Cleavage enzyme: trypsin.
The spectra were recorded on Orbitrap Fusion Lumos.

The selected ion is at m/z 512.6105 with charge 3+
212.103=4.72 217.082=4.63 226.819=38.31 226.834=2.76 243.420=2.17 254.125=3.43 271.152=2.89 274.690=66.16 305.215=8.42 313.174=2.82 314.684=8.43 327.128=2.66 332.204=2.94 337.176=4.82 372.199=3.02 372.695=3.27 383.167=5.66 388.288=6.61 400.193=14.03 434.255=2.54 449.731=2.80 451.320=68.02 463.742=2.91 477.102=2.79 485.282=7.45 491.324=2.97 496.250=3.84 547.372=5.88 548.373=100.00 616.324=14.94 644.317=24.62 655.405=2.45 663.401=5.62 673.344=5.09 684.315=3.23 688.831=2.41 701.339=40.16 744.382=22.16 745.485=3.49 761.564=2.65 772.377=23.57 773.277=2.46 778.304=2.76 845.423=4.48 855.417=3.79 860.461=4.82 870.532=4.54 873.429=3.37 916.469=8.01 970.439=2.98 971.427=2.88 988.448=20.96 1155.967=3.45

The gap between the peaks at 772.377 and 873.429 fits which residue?
The separation is 101.052, consistent with threonine (T) at residue mass 101.048.

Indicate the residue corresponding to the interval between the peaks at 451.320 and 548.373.
Gap: 97.053 | Match: proline (P) | Residue mass: 97.053

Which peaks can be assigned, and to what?
548.373 -> y2, 451.320 -> y1, 274.690 -> y2²⁺, 701.339 -> b6, 644.317 -> b5, 772.377 -> b7, 744.382 -> a7, 988.448 -> b9, 616.324 -> a5, 400.193 -> b3, 305.215 -> intact tag, 383.167 -> b3-NH3, 663.401 -> y3, 673.344 -> a6, 217.082 -> internal TD, 845.423 -> a8, 496.250 -> b4-NH3, 855.417 -> b8-H2O, 254.125 -> b2-NH3, 873.429 -> b8, 684.315 -> b6-NH3, 372.199 -> a3, 970.439 -> b9-H2O, 332.204 -> y3²⁺, 271.152 -> b2, 971.427 -> b9-NH3

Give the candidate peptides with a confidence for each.
  NREIMGATDPK(tmtpro)	99%

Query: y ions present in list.
y1, y2 and y3.